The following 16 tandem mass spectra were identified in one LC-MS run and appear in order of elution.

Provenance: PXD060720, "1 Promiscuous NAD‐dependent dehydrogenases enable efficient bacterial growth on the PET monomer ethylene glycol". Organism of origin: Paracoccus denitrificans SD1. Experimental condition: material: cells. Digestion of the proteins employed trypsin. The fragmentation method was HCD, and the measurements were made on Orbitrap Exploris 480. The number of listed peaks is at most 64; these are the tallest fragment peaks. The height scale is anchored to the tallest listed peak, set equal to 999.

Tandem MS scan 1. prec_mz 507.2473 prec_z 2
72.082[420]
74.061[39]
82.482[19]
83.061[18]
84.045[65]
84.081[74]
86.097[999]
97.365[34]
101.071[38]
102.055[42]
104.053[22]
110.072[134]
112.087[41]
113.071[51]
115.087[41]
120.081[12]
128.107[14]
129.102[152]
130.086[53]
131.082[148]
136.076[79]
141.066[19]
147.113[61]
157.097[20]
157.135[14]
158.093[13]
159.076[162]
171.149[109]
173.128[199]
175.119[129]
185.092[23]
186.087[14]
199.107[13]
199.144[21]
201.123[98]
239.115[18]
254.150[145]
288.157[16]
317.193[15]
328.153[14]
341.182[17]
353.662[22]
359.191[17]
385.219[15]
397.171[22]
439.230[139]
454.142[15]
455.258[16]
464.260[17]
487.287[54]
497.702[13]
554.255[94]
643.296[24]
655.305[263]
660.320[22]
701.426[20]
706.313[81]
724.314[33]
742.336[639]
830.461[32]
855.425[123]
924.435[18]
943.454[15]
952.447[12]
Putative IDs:
1. ASLSTDYTR - confident, 99%
PTMs: none; Chemical formula: C42H68N12O17; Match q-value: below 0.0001; Protein match: Extracellular solute-binding protein, family 5 (Pden_4961, A1BBX7); Protein positions: 83-91
Fragment annotation: 175.119: y1; 439.230: y3; 554.255: y4; 655.305: y5; 328.153: y5++; 742.336: y6; 855.425: y7; 159.076: b2; 359.191: b4; 158.093: y1-NH3; 924.435: y8-H2O; 141.066: b2-H2O; 254.150: b3-H2O; 341.182: b4-H2O; 131.082: a2; 173.128: int. SL-CO; 201.123: int. SL; 288.157: int. SLS; 74.061: immonium T; 86.097: immonium L/I; 112.087: immonium R-NH3; 136.076: immonium Y

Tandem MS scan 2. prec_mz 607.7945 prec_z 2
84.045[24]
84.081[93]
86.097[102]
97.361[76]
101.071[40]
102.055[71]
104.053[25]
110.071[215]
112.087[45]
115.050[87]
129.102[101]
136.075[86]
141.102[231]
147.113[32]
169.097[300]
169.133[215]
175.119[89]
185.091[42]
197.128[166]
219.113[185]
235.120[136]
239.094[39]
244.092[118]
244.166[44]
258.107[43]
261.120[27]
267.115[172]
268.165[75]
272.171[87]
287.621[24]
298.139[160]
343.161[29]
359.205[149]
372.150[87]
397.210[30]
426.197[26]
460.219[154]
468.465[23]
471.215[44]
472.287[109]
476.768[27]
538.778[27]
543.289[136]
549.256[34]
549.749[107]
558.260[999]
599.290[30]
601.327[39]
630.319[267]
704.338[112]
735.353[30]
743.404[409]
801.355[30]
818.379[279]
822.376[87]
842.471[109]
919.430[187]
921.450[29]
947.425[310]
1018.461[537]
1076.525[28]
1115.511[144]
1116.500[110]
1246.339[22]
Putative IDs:
1. VPAENCEISPR - fairly confident, 90%
Protein match: ornithine decarboxylase (Pden_2321, A1B4G8); Protein positions: 136-146
Fragment annotation: 175.119: y1; 272.171: y2; 359.205: y3; 472.287: y4; 601.327: y5; 704.338: y6; 818.379: y7; 947.425: y8; 1018.461: y9; 1115.511: y10; 558.260: y10++; 197.128: b2; 268.165: b3; 397.210: b4; 801.355: y7-NH3; 549.256: y10-H2O++; 549.749: y10-NH3++; 169.133: a2; 141.102: int. PA-CO; 169.097: int. PA; 185.091: int. SP; 298.139: int. PAE; 84.045: immonium E-H2O; 86.097: immonium L/I; 102.055: immonium E; 112.087: immonium R-NH3
Likely co-fragmented peptide: GGEQVLSPEAAR, charge 2, m/z 607.32; its peaks: 115.050: b2; 244.092: b3; 372.150: b4; 471.215: b5; 543.289: y5; 630.319: y6; 743.404: y7; 842.471: y8

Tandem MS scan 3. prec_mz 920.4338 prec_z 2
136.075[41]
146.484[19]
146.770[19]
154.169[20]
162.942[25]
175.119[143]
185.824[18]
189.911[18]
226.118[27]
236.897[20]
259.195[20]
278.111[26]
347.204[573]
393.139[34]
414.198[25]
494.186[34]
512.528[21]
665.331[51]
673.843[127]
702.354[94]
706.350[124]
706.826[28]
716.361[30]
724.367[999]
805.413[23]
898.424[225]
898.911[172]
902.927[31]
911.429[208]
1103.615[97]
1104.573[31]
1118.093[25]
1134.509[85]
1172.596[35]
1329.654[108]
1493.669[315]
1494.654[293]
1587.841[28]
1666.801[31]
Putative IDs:
1. YNDTPQTASRPFDATR - fairly confident, 90%
PTMs: none; Chemical formula: C78H118N24O28; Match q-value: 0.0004; Protein match: 3-oxoacyl-[acyl-carrier-protein] synthase 1 (Pden_1650, A1B2K3); Protein positions: 210-225
Fragment annotation: 175.119: y1; 347.204: y3; 706.350: y6; 673.843: y12++; 724.367: y13++; 278.111: b2; 393.139: b3; 494.186: b4; 1134.509: b10; 1493.669: b13; 1329.654: y12-NH3; 665.331: y12-NH3++; 911.429: prec-H2O++; 226.118: int. PQ; 136.075: immonium Y

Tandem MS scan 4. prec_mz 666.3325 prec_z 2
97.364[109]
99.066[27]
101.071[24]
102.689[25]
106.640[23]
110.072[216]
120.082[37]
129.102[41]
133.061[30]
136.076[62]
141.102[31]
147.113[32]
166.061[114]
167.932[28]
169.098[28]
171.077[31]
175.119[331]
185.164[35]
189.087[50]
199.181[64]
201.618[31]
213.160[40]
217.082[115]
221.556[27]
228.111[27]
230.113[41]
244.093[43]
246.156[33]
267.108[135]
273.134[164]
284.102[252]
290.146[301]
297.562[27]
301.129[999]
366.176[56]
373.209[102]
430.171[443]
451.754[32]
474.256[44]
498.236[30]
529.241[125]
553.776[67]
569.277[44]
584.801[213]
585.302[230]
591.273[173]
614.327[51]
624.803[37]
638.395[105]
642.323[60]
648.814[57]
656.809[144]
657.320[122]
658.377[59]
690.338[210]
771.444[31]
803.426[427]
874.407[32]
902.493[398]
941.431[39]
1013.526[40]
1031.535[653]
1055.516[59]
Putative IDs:
1. YHEVLVSVDDR - confident, 99%
PTMs: none; Chemical formula: C58H90N16O20; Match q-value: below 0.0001; Protein match: Reverse transcriptase domain-containing protein (Pden_0447, A1AZ67); Protein positions: 902-912
Fragment annotation: 175.119: y1; 290.146: y2; 591.273: y5; 690.338: y6; 803.426: y7; 902.493: y8; 451.754: y8++; 1031.535: y9; 584.801: y10++; 301.129: b2; 430.171: b3; 529.241: b4; 642.323: b5; 1013.526: y9-H2O; 273.134: a2; 614.327: a5; 185.164: int. VL-CO; 213.160: int. VL; 267.108: int. HE; 366.176: int. HEV; 110.072: immonium H; 136.076: immonium Y; 585.302: y10++ isotope

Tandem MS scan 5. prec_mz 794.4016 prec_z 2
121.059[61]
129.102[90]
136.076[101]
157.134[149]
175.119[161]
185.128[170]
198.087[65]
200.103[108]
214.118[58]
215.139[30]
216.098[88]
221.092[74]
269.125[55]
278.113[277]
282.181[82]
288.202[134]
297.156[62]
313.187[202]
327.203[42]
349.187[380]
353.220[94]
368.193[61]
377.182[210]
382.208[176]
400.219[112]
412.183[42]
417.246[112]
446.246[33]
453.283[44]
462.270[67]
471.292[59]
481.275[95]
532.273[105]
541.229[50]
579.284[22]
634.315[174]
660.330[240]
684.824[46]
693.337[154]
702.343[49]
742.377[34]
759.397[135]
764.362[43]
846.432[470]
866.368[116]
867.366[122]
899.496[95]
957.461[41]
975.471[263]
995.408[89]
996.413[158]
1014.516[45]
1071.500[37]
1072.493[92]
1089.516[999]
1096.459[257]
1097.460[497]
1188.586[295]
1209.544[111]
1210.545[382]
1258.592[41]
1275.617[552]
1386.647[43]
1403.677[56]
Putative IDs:
1. LAQSVNESVQDEIR - confident, 99%
PTMs: none; Chemical formula: C65H110N20O26; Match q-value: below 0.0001; Protein match: histidine kinase (Pden_4128, A1B9J8); Protein positions: 451-464
Fragment annotation: 175.119: y1; 288.202: y2; 417.246: y3; 532.273: y4; 660.330: y5; 759.397: y6; 846.432: y7; 975.471: y8; 1089.516: y9; 1188.586: y10; 1275.617: y11; 1403.677: y12; 702.343: y12++; 185.128: b2; 313.187: b3; 400.219: b4; 742.377: b7; 957.461: y8-H2O; 1071.500: y9-H2O; 1072.493: y9-NH3; 1258.592: y11-NH3; 1386.647: y12-NH3; 693.337: y12-H2O++; 382.208: b4-H2O; 481.275: b5-H2O; 157.134: a2; 198.087: int. QS-H2O; 200.103: int. AQ; 214.118: int. VN; 216.098: int. QS

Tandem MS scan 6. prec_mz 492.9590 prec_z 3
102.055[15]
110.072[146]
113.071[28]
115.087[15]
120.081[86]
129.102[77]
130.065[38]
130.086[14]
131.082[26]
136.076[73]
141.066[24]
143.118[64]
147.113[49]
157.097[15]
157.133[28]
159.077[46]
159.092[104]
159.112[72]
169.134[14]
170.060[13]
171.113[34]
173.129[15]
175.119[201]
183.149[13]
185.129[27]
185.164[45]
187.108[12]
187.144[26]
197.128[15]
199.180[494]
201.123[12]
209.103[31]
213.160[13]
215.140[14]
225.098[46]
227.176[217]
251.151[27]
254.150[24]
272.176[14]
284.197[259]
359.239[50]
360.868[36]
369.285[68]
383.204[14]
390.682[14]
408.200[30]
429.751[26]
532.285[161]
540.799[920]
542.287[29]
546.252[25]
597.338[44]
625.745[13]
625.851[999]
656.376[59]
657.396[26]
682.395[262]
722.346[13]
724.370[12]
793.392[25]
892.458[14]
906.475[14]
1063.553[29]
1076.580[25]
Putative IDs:
1. LLGLPGNRPAEAIR - confident, 99%
PTMs: none; Chemical formula: C65H113N21O18; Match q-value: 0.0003; Protein match: ADP-ribose pyrophosphatase (Pden_3860, A1B8T2); Protein positions: 109-122
Fragment annotation: 175.119: y1; 359.239: y3; 656.376: y6; 540.799: y10++; 597.338: y11++; 625.851: y12++; 682.395: y13++; 227.176: b2; 284.197: b3; 532.285: y10-NH3++; 199.180: a2; 143.118: int. LG-CO; 157.133: int. AI-CO; 171.113: int. LG; 185.129: int. AI; 102.055: immonium E

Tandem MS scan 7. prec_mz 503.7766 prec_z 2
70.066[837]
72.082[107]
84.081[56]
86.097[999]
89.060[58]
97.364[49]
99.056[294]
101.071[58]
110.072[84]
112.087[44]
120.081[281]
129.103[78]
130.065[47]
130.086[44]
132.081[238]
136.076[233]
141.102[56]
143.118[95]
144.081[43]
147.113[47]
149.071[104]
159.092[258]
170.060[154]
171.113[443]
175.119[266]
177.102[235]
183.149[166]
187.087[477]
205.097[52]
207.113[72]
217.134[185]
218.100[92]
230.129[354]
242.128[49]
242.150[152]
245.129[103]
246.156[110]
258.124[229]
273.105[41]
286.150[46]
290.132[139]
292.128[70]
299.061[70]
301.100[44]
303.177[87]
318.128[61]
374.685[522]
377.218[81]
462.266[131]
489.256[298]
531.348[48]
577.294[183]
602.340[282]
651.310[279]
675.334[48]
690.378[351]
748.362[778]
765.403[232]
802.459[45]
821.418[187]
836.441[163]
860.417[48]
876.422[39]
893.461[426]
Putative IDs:
1. LGAYLWQR - confident, 99%
PTMs: none; Chemical formula: C48H71N13O11; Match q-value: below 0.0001; Protein match: Putative transcriptional regulator, Crp/Fnr family (Pden_4238, A1B9V8); Protein positions: 153-160
Fragment annotation: 175.119: y1; 303.177: y2; 489.256: y3; 602.340: y4; 765.403: y5; 836.441: y6; 893.461: y7; 171.113: b2; 242.150: b3; 286.150: y2-NH3; 143.118: a2; 292.128: int. GAY; 86.097: immonium L/I; 101.071: immonium Q; 112.087: immonium R-NH3; 136.076: immonium Y; 159.092: immonium W

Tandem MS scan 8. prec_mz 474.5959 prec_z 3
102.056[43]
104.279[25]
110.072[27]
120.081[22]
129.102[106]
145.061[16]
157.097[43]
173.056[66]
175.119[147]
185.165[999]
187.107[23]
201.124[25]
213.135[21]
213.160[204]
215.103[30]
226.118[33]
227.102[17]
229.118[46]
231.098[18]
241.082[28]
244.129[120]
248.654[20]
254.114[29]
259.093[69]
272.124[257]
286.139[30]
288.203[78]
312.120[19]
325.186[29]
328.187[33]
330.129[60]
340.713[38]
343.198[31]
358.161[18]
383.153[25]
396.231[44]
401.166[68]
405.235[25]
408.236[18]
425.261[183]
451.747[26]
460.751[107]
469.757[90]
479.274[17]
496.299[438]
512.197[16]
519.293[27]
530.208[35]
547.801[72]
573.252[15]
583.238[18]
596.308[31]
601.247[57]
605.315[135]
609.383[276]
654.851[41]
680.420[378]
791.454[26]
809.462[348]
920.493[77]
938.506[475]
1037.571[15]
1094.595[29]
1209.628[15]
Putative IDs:
1. LVDGVEEAIAHIR - confident, 99%
PTMs: none; Chemical formula: C62H104N18O20; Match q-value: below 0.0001; Protein match: Gamma-glutamyl phosphate reductase (proA, A1BAM3); Protein positions: 328-340
Fragment annotation: 175.119: y1; 288.203: y2; 425.261: y3; 213.135: y3++; 496.299: y4; 248.654: y4++; 609.383: y5; 680.420: y6; 340.713: y6++; 809.462: y7; 405.235: y7++; 938.506: y8; 469.757: y8++; 1037.571: y9; 519.293: y9++; 1094.595: y10; 547.801: y10++; 1209.628: y11; 605.315: y11++; 654.851: y12++; 213.160: b2; 328.187: b3; 408.236: y3-NH3; 479.274: y4-NH3; 791.454: y7-H2O; 396.231: y7-H2O++; 920.493: y8-H2O; 460.751: y8-H2O++; 596.308: y11-H2O++; 185.165: a2; 129.102: int. GV-CO; 145.061: int. DG-CO; 157.097: int. GV; 173.056: int. DG; 187.107: int. VD-CO; 201.124: int. VE-CO; 215.103: int. VD; 229.118: int. VE; 231.098: int. EE-CO; 241.082: int. EE-H2O; 259.093: int. EE; 272.124: int. VDG; 286.139: int. GVE; 312.120: int. EEA-H2O; 330.129: int. EEA; 358.161: int. VEE; 401.166: int. DGVE; 102.056: immonium E; 110.072: immonium H

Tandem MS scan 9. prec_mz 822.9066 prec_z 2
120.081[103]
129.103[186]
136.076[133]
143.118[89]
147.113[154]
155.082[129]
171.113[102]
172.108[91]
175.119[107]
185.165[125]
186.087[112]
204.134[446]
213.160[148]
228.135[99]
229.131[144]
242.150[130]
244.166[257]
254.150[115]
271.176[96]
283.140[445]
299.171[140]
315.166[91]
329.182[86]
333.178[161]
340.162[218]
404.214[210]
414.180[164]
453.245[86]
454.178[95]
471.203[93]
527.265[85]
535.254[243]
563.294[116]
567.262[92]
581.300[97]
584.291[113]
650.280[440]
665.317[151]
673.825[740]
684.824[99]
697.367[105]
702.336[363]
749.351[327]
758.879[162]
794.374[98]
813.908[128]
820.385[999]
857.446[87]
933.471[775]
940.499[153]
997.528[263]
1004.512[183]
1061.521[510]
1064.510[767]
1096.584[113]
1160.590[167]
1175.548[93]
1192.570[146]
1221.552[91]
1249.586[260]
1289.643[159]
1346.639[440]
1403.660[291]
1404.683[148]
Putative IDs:
1. GALGPGQMIAVDMAEGK - confident, 99%
PTMs: none; Chemical formula: C69H117N19O23S2; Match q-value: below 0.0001; Protein match: Glutamate synthase [NADPH] large chain (Pden_0488, A1AZA6); Protein positions: 419-435
Fragment annotation: 147.113: y1; 204.134: y2; 333.178: y3; 404.214: y4; 535.254: y5; 650.280: y6; 749.351: y7; 820.385: y8; 933.471: y9; 1064.510: y10; 1192.570: y11; 1249.586: y12; 1346.639: y13; 673.825: y13++; 1403.660: y14; 702.336: y14++; 758.879: y15++; 242.150: b3; 299.171: b4; 453.245: b6; 581.300: b7; 129.103: y1-H2O; 315.166: y3-H2O; 1175.548: y11-NH3; 665.317: y13-NH3++; 563.294: b7-H2O; 271.176: a4; 813.908: prec-H2O++; 143.118: int. LG-CO; 155.082: int. GP; 171.113: int. LG; 186.087: int. GQ; 283.140: int. PGQ; 340.162: int. GPGQ; 414.180: int. PGQM; 527.265: int. PGQMI

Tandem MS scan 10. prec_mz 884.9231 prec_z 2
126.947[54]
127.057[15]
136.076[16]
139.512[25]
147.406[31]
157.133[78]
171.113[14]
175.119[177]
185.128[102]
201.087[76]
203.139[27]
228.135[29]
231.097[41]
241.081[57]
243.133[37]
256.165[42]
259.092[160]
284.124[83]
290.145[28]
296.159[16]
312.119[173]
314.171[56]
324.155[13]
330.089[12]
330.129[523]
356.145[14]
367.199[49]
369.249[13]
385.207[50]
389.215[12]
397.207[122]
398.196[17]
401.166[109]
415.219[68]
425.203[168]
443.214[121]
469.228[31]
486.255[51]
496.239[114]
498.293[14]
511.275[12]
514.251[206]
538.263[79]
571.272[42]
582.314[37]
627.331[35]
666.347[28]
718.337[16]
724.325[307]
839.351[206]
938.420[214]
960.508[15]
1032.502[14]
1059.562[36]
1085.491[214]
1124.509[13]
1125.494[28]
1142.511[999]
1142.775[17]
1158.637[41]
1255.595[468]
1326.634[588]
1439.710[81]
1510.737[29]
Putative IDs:
1. EEAIALGFVDGETFDR - confident, 99%
PTMs: none; Chemical formula: C78H117N19O28; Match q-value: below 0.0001; Protein match: Fumarate hydratase class II (fumC, A1B3A9); Protein positions: 438-453
Fragment annotation: 175.119: y1; 290.145: y2; 538.263: y4; 724.325: y6; 839.351: y7; 938.420: y8; 1085.491: y9; 1142.511: y10; 1255.595: y11; 1326.634: y12; 1439.710: y13; 259.092: b2; 330.129: b3; 443.214: b4; 514.251: b5; 627.331: b6; 1124.509: y10-H2O; 1125.494: y10-NH3; 241.081: b2-H2O; 312.119: b3-H2O; 425.203: b4-H2O; 496.239: b5-H2O; 666.347: b7-H2O; 231.097: a2; 415.219: a4; 486.255: a5; 157.133: int. AI-CO; 171.113: int. LG; 185.128: int. AI; 201.087: int. EA; 256.165: int. AIA; 296.159: int. EAI-H2O; 314.171: int. EAI; 369.249: int. AIAL; 385.207: int. EAIA; 389.215: int. ALGF; 401.166: int. VDGE

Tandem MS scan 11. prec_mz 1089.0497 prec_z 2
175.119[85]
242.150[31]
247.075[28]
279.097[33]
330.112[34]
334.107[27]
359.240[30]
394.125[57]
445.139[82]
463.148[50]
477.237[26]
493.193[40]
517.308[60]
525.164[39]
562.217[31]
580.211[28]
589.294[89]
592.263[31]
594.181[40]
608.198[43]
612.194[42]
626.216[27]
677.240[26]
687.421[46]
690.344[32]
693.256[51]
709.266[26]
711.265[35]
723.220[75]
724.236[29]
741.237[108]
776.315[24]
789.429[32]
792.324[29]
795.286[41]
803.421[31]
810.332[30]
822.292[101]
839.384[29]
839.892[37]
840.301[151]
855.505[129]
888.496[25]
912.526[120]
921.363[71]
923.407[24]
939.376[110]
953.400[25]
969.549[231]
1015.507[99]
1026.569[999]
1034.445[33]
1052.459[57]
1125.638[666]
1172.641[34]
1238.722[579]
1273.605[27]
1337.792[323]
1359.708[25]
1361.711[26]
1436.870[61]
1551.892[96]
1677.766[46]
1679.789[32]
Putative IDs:
1. ESMDYDVVIVGGGPAGLSAAIR - confident, 99%
PTMs: none; Chemical formula: C94H153N25O32S; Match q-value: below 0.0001; Protein match: Electron transfer flavoprotein-ubiquinone oxidoreductase (Pden_0425, A1AZ45); Protein positions: 7-28
Fragment annotation: 175.119: y1; 359.240: y3; 517.308: y5; 687.421: y7; 855.505: y9; 912.526: y10; 969.549: y11; 1026.569: y12; 1125.638: y13; 1238.722: y14; 1337.792: y15; 1436.870: y16; 1551.892: y17; 463.148: b4; 626.216: b5; 741.237: b6; 840.301: b7; 939.376: b8; 1052.459: b9; 330.112: b3-H2O; 445.139: b4-H2O; 608.198: b5-H2O; 822.292: b7-H2O; 921.363: b8-H2O; 1034.445: b9-H2O; 242.150: int. AGL; 247.075: int. MD; 279.097: int. DY; 334.107: int. SMD; 394.125: int. DYD; 477.237: int. YDVV; 493.193: int. DYDV; 525.164: int. MDYD

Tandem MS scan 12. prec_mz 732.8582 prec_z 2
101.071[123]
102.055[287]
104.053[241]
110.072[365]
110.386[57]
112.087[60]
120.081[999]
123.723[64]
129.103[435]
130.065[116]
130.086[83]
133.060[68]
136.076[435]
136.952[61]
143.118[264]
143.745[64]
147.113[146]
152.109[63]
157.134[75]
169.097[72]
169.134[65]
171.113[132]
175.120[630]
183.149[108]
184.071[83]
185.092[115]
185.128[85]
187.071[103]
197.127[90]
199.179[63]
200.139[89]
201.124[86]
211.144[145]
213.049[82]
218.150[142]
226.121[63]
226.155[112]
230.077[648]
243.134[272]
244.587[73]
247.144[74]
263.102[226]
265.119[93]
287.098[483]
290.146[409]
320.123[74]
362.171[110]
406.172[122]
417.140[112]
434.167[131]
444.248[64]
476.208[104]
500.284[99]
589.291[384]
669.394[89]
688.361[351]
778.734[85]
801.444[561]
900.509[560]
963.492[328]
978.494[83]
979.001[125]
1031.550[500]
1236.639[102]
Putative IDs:
1. NDGFMVLVLADDR - confident, 99%
PTMs: none; Chemical formula: C63H101N17O21S; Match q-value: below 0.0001; Protein match: TPM domain-containing protein (Pden_4501, A1BAM1); Protein positions: 113-125
Fragment annotation: 175.120: y1; 290.146: y2; 476.208: y4; 589.291: y5; 688.361: y6; 801.444: y7; 900.509: y8; 1031.550: y9; 230.077: b2; 287.098: b3; 434.167: b4; 213.049: b2-NH3; 417.140: b4-NH3; 406.172: a4; 157.134: int. LA-CO; 185.128: int. LA; 187.071: int. AD; 320.123: int. DGF; 104.053: immonium M; 112.087: immonium R-NH3; 120.081: immonium F

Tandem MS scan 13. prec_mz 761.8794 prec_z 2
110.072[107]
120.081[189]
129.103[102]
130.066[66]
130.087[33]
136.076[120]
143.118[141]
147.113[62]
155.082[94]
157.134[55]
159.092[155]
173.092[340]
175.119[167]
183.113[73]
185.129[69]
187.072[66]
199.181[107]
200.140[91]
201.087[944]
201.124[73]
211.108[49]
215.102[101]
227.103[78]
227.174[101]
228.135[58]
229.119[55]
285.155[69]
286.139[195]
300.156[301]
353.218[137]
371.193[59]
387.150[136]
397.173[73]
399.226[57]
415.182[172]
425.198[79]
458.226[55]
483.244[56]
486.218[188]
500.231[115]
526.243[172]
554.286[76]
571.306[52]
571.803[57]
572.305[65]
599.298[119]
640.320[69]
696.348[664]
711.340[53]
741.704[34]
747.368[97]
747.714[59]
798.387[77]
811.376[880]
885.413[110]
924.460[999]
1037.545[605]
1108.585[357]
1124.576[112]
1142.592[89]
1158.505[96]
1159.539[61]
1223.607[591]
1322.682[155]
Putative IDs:
1. AEVDALIDGLTFCR - fairly confident, 90%
Protein match: Cysteine desulfurase (Pden_3970, A1B942); Protein positions: 386-399
Fragment annotation: 175.119: y1; 425.198: y3; 526.243: y4; 696.348: y6; 811.376: y7; 924.460: y8; 1037.545: y9; 1108.585: y10; 1223.607: y11; 1322.682: y12; 201.087: b2; 300.156: b3; 415.182: b4; 486.218: b5; 599.298: b6; 397.173: b4-H2O; 173.092: a2; 458.226: a5; 571.306: a6; 157.134: int. AL-CO; 185.129: int. AL; 187.072: int. DA; 199.181: int. LI-CO; 201.124: int. EV-CO; 211.108: int. EV-H2O; 215.102: int. VD; 227.174: int. LI; 229.119: int. EV; 286.139: int. VDA; 399.226: int. VDAL; 120.081: immonium F

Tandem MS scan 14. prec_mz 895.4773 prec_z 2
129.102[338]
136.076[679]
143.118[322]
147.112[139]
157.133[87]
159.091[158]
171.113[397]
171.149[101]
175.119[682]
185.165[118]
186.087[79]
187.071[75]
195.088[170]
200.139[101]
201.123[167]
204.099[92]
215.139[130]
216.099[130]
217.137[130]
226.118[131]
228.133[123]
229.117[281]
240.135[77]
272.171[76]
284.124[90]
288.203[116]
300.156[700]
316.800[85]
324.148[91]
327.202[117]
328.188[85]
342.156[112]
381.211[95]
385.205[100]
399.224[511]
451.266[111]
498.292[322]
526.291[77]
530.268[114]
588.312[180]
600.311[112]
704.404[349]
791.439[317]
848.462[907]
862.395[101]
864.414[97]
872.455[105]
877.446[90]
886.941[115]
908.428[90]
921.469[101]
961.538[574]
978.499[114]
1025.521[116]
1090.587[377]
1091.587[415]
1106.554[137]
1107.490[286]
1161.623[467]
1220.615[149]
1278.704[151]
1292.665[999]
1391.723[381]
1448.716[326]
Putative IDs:
1. GIEVVMAELGSGPVYLR - confident, 99%
PTMs: none; Chemical formula: C80H132N20O24S; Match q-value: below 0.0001; Protein match: HTH cro/C1-type domain-containing protein (Pden_4472, A1BAJ2); Protein positions: 188-204
Fragment annotation: 175.119: y1; 288.203: y2; 451.266: y3; 704.404: y6; 791.439: y7; 848.462: y8; 961.538: y9; 1090.587: y10; 1161.623: y11; 1292.665: y12; 1391.723: y13; 171.113: b2; 300.156: b3; 399.224: b4; 498.292: b5; 381.211: b4-H2O; 143.118: a2; 201.123: int. EV-CO; 229.117: int. EV; 328.188: int. EVV; 136.076: immonium Y; 1091.587: y10 isotope

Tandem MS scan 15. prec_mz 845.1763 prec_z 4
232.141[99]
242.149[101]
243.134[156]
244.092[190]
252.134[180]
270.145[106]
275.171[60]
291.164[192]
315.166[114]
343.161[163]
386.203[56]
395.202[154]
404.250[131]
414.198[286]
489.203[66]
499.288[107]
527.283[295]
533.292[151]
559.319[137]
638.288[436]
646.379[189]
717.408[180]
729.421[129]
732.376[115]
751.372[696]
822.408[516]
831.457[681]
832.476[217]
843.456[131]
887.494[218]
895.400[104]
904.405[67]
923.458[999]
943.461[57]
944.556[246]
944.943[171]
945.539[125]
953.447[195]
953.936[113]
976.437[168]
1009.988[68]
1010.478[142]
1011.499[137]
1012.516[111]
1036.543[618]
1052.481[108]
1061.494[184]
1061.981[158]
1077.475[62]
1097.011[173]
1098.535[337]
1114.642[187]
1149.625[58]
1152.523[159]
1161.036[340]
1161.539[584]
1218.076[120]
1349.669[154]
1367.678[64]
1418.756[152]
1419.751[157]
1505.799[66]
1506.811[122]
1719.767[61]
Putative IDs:
1. ELMDIPVFHDDQHGTAVICAAGLINALELSGK - fairly confident, 90%
Protein match: Malate dehydrogenase (Oxaloacetate-decarboxylating) (NADP(+)), Phosphate acetyltransferase (Pden_0848, A1B0B6); Protein positions: 160-191
Fragment annotation: 291.164: y3; 404.250: y4; 533.292: y5; 646.379: y6; 717.408: y7; 831.457: y8; 944.556: y9; 1114.642: y11; 243.134: b2; 489.203: b4; 953.447: b17++; 1009.988: b18++; 1061.494: b19++; 1097.011: b20++; 1161.036: b22++; 895.400: b16-NH3++; 944.943: b17-NH3++; 1052.481: b19-H2O++; 1152.523: b22-NH3++; 242.149: int. AGL; 1161.539: b22++ isotope

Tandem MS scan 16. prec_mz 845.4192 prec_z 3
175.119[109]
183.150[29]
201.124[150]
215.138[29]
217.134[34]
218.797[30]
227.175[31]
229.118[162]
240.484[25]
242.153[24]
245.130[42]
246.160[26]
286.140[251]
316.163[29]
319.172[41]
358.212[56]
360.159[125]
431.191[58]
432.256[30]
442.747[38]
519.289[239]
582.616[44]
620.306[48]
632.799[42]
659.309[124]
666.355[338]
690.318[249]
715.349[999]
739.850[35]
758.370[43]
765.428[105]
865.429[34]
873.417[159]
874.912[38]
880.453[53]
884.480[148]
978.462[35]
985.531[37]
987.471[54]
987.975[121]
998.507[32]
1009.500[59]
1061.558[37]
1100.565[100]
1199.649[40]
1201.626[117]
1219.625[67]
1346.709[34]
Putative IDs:
1. DLMAPGEFVEVFVDTPLEVAEAR - fairly confident, 90%
PTMs: none; Chemical formula: C114H176N26O37S; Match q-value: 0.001; Protein match: Multifunctional fusion protein (cysC, A1BAB6); Protein positions: 561-583
Fragment annotation: 175.119: y1; 246.160: y2; 884.480: y8; 442.747: y8++; 985.531: y9; 1100.565: y10; 1199.649: y11; 1346.709: y12; 229.118: b2; 360.159: b3; 431.191: b4; 201.124: a2; 659.309: int. PGEFVE